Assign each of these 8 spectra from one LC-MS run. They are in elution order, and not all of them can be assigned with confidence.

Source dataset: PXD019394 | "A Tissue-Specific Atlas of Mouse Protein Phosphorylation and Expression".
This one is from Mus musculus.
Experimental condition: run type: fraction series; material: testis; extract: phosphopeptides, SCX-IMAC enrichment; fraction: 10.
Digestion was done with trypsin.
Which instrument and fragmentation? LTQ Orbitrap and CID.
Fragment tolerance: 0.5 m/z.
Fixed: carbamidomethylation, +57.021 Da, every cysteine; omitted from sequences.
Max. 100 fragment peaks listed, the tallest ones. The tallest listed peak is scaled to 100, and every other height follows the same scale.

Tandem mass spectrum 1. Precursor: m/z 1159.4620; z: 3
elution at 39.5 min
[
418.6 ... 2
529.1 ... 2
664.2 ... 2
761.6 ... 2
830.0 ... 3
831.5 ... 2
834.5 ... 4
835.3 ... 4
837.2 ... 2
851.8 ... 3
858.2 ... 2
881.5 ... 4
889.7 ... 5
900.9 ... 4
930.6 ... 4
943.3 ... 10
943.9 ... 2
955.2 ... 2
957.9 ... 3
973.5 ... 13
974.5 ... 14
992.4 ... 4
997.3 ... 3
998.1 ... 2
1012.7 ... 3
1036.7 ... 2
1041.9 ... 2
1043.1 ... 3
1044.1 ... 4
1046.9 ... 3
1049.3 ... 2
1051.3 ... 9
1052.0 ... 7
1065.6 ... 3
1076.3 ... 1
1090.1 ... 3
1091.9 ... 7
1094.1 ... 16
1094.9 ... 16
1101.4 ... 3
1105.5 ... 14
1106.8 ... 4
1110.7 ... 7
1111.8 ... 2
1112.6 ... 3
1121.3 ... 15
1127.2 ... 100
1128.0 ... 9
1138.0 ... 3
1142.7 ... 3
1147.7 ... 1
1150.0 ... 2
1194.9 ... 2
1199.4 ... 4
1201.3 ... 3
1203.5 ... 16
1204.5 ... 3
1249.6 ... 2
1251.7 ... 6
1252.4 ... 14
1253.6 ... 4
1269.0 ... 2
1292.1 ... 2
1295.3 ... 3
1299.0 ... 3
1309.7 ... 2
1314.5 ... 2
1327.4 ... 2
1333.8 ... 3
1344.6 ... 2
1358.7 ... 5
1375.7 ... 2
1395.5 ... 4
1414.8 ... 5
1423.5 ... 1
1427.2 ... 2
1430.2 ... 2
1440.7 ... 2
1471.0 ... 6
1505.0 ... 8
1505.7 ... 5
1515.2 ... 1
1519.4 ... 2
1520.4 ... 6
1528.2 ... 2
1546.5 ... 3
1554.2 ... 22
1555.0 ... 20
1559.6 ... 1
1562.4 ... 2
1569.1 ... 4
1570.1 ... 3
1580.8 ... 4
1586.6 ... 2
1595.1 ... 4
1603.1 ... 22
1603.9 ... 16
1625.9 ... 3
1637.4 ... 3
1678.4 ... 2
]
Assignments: y7+ = 881.5, y15++ = 957.9, b9+ = 973.5, y16-H3PO4++ = 992.4, y27-H3PO4+++ = 1051.3, y28-H3PO4+++ = 1094.1, b20-H3PO4++ = 1110.7, precursor-H3PO4+++ = 1127.2, y20-H3PO4++ = 1203.5, b22-H3PO4++ = 1249.6, y20++ = 1252.4, y22++ = 1358.7, y23++ = 1427.2, b27-H3PO4++ = 1554.2, b27++ or b28-H3PO4++ = 1603.1
Possible identities:
1. VQIPVSHPDPEPVS[Phospho]DNEDDS[Phospho]YDEEVHDPR (prob. 75%)
2. VQIPVSHPDPEPVS[Phospho]DNEDDSY[Phospho]DEEVHDPR (prob. 15%)
3. VQIPVSHPDPEPVSDNEDDS[Phospho]Y[Phospho]DEEVHDPR (prob. 5%)
The peaks do not settle the modification site.

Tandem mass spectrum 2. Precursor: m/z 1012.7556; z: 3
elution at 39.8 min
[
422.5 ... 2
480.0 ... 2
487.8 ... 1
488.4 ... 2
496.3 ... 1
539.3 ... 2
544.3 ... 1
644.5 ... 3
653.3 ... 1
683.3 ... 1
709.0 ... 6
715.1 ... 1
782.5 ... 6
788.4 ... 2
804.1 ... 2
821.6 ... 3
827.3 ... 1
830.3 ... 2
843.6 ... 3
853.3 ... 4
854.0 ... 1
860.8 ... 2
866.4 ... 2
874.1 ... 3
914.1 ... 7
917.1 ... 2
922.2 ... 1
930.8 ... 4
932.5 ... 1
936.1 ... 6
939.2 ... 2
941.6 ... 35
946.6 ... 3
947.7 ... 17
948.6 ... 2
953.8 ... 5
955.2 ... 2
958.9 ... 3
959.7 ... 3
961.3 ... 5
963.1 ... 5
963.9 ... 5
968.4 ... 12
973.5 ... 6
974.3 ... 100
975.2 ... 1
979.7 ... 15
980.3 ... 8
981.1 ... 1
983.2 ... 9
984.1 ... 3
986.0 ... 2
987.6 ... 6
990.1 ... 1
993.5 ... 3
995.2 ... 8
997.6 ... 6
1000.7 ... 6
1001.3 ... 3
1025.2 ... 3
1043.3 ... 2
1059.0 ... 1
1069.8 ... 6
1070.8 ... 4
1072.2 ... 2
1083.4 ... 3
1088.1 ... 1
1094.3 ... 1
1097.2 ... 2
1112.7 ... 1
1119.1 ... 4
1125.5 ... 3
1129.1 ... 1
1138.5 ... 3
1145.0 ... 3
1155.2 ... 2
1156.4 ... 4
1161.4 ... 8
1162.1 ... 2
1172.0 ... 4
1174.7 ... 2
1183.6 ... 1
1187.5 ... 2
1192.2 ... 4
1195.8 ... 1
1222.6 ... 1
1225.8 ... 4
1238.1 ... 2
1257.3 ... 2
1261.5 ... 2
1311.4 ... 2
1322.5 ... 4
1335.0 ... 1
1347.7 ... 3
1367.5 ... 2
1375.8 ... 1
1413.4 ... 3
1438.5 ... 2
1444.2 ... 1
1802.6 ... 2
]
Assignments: y11++ = 644.5, y12++ = 709.0, y14++ = 830.3, y7+ = 843.6, b8-H2O+ = 853.3, y15++ = 914.1, y8-NH3+ = 941.6, y16++ = 997.6, b10+ = 1043.3, y18++ = 1083.4, y19++ = 1119.1
Possible identities:
1. EREAANEAGDS[Phospho]S[Phospho]QDEAEEDVKQITVR (prob. 99%)

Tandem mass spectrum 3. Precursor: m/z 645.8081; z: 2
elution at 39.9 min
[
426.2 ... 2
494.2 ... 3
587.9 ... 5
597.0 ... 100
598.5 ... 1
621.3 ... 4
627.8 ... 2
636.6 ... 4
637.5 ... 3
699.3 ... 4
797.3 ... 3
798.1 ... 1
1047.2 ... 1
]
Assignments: b4-H3PO4+ = 426.2, y4+ = 494.2, precursor-H3PO4++ = 597.0, precursor-H2O++ = 636.6, b7-H3PO4+ = 699.3, b7+ = 797.3, b7+ iso1 = 798.1
Possible identities:
1. RSIS[Phospho]ASDLSFK (prob. 50%)
2. RSISAS[Phospho]DLSFK (prob. 20%)
3. RS[Phospho]ISASDLSFK (prob. 15%)
The peaks do not settle the modification site.

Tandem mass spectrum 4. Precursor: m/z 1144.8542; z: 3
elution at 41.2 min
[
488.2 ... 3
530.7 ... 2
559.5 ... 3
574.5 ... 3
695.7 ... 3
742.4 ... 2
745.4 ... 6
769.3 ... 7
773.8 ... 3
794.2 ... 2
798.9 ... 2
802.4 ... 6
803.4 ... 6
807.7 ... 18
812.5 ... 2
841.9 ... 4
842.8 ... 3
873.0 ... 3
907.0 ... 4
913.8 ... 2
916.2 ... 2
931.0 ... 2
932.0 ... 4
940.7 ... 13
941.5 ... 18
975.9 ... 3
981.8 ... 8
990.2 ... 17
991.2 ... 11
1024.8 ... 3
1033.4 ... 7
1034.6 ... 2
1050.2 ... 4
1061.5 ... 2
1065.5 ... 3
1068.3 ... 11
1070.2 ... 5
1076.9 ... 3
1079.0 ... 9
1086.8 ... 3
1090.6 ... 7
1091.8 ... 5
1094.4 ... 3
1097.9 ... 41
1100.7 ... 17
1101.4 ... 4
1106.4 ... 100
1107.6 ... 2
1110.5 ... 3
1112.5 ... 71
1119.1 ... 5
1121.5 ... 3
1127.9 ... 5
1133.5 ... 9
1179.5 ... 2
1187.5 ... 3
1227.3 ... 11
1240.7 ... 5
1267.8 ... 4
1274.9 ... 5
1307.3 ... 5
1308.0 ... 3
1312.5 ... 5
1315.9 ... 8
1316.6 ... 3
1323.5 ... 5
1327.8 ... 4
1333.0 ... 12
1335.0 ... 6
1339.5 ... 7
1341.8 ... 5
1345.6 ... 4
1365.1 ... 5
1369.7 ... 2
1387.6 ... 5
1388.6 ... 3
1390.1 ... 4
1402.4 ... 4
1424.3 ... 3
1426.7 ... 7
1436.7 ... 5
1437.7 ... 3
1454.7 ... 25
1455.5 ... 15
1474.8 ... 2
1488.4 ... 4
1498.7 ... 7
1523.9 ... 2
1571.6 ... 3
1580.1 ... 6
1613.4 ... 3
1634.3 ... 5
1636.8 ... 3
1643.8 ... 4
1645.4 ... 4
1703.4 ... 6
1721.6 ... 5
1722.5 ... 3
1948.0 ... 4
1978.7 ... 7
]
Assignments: b7+ = 769.3, y14++ = 807.7, y15-H3PO4++ = 841.9, y16++ = 941.5, y17++ = 990.2, b10+ = 1068.3, y30-H2O+++ = 1100.7, y30+++ = 1106.4, precursor-H3PO4+++ = 1112.5, y10+ = 1187.5, b25-H3PO4++ or b24++ = 1315.9, y11+ = 1316.6, y24++ = 1333.0, y12-H2O+ = 1369.7, y12+ = 1387.6, b14-H2O+ = 1436.7, b14+ = 1454.7, b14+ iso1 = 1455.5, y13-H2O+ = 1498.7, b30++ = 1643.8, b19-H3PO4+ = 1948.0, y17+ = 1978.7
Possible identities:
1. DRGETPLPDSEGSIPTS[Phospho]PEAEEKQPMGEIQK (prob. 95%)

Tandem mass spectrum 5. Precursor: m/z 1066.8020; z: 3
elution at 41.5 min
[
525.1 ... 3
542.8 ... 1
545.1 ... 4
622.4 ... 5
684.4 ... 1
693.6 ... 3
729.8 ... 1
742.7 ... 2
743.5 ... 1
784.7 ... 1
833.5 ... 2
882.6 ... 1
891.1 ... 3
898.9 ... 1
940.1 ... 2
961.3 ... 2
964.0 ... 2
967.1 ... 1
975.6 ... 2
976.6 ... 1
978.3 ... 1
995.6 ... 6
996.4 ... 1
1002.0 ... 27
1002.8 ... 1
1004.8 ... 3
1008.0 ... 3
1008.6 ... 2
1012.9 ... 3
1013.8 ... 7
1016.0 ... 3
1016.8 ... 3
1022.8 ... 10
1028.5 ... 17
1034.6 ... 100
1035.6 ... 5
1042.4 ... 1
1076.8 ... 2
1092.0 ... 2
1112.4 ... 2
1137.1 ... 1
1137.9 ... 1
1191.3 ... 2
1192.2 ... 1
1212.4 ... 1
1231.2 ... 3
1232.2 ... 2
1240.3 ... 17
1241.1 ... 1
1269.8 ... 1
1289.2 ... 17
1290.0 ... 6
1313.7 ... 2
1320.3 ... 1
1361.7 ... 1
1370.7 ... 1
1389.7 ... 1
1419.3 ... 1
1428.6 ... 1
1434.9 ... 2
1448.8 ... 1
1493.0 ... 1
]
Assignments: b9++ = 545.1, y6+ = 622.4, b12-H3PO4++ = 693.6, b15-H3PO4++ = 891.1, b16-H2O++ = 995.6, b17-H3PO4++ = 1012.9, precursor-H3PO4+++ = 1034.6, y11+ = 1076.8, b19-H3PO4++ = 1092.0, b22-H3PO4++ = 1240.3, b22++ = 1289.2
Possible identities:
1. MGRFPVREDLS[Phospho]DVT[Phospho]DEDTGPAQPPPPSK (prob. 90%)

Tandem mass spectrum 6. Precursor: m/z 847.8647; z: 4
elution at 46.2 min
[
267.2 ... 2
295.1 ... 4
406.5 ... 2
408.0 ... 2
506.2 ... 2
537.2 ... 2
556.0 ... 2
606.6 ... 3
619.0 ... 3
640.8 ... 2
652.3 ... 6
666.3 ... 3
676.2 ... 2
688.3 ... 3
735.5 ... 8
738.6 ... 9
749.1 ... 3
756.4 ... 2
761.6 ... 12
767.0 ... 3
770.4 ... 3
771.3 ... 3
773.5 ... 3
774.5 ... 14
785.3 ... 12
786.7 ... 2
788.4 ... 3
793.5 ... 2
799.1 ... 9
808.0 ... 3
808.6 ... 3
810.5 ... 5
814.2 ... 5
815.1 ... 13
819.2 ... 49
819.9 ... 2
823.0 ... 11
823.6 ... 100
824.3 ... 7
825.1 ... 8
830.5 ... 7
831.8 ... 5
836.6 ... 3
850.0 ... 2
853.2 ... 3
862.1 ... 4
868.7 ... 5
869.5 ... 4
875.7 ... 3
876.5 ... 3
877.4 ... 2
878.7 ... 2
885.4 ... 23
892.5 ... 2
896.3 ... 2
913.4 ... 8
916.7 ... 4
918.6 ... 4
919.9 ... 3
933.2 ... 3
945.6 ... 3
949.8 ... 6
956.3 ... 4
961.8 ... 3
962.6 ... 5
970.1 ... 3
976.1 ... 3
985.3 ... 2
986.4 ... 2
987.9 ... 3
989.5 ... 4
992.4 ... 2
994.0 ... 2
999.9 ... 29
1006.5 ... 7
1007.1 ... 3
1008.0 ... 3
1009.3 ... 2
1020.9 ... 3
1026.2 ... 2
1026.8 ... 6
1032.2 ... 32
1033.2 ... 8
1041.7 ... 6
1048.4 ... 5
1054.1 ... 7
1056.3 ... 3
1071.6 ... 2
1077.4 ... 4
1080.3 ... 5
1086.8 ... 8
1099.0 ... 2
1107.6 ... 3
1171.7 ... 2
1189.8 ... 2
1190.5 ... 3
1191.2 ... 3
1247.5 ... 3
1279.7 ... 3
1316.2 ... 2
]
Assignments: b2+ = 295.1, b3+ = 408.0, b5+ = 652.3, y19+++ = 738.6, y20-H3PO4+++ or b13-H3PO4++ = 761.6, y13++ = 785.3, y21-H3PO4+++ = 799.1, precursor-H3PO4++++ = 823.6, y15++ = 885.4, y23+++ = 913.4, y17++ = 1006.5, y26+++ = 1032.2, y27+++ = 1086.8, y20++ = 1190.5
Possible identities:
1. MYLEDDELS[Phospho]NSNEAEVEEAEEREHLLSK (prob. 65%)
2. MYLEDDELSNS[Phospho]NEAEVEEAEEREHLLSK (prob. 30%)
The peaks do not settle the modification site.

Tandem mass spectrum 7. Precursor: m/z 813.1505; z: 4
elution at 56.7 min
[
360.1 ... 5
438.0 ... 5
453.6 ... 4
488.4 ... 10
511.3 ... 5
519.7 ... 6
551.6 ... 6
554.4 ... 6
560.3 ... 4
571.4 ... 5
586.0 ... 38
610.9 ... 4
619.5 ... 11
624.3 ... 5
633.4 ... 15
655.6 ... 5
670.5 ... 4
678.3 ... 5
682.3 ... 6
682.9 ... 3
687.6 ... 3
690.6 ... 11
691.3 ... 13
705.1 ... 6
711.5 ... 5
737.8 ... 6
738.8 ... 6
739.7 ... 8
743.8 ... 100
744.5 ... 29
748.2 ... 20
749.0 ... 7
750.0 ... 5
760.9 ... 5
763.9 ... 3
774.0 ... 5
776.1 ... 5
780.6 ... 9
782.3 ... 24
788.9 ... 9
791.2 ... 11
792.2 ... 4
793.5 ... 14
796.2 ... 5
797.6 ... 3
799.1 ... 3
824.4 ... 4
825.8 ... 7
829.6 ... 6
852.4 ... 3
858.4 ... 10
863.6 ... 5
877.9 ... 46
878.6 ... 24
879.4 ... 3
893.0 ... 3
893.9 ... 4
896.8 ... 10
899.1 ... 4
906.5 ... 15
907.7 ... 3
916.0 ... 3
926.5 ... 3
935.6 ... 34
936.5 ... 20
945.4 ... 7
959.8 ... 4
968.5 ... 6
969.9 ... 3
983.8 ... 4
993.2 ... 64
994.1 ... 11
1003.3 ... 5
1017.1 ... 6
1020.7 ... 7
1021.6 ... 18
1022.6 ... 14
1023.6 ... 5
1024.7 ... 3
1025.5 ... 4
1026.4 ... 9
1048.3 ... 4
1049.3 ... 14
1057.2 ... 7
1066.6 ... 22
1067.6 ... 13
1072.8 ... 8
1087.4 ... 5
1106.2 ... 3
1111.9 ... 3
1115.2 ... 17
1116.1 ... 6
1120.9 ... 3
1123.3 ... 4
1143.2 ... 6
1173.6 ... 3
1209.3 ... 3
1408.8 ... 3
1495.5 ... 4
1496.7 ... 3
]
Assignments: y5+ = 571.4, y15+++ = 586.0, b11++ = 633.4, b6+ = 678.3, b12++ = 691.3, y19+++ = 743.8, b13++ = 748.2, y14-H3PO4++ = 780.6, y20+++ = 782.3, precursor-H3PO4++++ = 788.9, y22+++ = 858.4, y15++ = 877.9, b8+ = 906.5, y16++ = 935.6, y17++ = 993.2, b9+ = 1021.6, b9+ iso1 = 1022.6, y18++ = 1066.6, b19++ = 1072.8, y19++ = 1115.2
Possible identities:
1. INHTVILDDPFDDPPDLLIPDRS[Phospho]PEPTK (prob. 95%)

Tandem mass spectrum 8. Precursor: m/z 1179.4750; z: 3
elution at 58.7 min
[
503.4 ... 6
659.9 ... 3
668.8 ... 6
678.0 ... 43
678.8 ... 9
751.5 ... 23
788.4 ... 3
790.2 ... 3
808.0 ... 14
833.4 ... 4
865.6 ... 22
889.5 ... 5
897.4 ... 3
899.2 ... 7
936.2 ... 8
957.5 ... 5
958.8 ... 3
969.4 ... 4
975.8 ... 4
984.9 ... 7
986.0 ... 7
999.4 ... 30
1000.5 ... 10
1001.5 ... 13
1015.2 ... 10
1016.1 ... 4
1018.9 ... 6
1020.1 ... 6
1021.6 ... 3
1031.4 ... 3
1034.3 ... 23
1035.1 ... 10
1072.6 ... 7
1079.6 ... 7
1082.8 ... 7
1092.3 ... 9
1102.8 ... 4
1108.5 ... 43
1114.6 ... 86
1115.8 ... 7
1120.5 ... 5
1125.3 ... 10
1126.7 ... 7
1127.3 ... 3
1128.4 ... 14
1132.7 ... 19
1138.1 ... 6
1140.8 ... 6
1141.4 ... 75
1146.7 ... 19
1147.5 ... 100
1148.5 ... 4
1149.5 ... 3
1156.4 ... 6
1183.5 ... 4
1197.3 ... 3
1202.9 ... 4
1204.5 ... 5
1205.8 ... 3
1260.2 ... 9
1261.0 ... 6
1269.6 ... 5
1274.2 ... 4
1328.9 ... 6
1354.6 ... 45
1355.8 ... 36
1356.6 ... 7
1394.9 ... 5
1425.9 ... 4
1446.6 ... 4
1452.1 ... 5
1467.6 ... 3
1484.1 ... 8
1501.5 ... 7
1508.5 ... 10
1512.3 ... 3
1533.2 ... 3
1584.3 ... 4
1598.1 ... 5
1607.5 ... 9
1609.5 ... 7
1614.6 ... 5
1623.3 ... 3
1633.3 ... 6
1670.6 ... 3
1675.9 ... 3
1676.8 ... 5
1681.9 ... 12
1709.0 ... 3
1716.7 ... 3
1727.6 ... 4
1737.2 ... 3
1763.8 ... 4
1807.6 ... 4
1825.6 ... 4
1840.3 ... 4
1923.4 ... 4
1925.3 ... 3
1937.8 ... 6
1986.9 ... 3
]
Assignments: y11++ = 678.0, y12++ = 751.5, y13++ = 808.0, y14++ = 865.6, y16++ = 957.5, b18-H3PO4++ = 969.4, y8+ = 999.4, y8+ iso1 = 1000.5, y17++ = 1015.2, y18++ = 1072.6, b19++ = 1092.3, y9+ = 1128.4, precursor-H3PO4+++ = 1146.7, y11+ = 1354.6, y11+ iso1 = 1355.8, y12+ = 1501.5, b13+ = 1508.5, y13+ = 1614.6, b29++ = 1681.9, b16+ = 1807.6, b18-H3PO4+ = 1937.8
Possible identities:
1. GKGNVETS[Phospho]S[Phospho]EDEDDLADLFPEEPGFEHAWR (prob. 55%)
2. GKGNVET[Phospho]S[Phospho]SEDEDDLADLFPEEPGFEHAWR (prob. 25%)
3. GKGNVET[Phospho]SS[Phospho]EDEDDLADLFPEEPGFEHAWR (prob. 20%)
The peaks do not settle the modification site.